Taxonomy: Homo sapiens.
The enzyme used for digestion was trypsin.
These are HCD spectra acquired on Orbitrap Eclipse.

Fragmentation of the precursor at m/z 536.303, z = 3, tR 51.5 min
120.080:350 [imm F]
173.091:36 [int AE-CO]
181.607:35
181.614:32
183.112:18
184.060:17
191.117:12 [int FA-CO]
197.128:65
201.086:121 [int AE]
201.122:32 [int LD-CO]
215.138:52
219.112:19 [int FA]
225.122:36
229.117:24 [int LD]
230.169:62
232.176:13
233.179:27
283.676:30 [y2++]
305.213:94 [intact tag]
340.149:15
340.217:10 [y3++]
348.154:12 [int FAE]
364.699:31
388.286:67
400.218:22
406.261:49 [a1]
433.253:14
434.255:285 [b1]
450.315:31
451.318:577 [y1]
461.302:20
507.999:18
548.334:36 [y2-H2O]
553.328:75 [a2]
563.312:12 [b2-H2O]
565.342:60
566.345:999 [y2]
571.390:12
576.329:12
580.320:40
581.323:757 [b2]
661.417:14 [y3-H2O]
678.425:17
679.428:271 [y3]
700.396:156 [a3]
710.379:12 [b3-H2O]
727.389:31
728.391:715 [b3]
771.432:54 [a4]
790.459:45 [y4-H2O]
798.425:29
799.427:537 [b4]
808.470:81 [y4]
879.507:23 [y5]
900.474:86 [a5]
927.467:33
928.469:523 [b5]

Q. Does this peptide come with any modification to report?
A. Yes, as follows: a TMTpro tag on the N-terminus and a TMTpro tag on K8.

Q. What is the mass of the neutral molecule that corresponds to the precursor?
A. With 1.00728 as the proton mass, (m/z − 1.00728) × 3 = 1605.887 Da.

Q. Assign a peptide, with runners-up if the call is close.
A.
#1 [+304.2071]-EFFAELDK[+304.2071] [very high, 99%]

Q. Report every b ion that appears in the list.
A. b1, b2, b3, b4 and b5.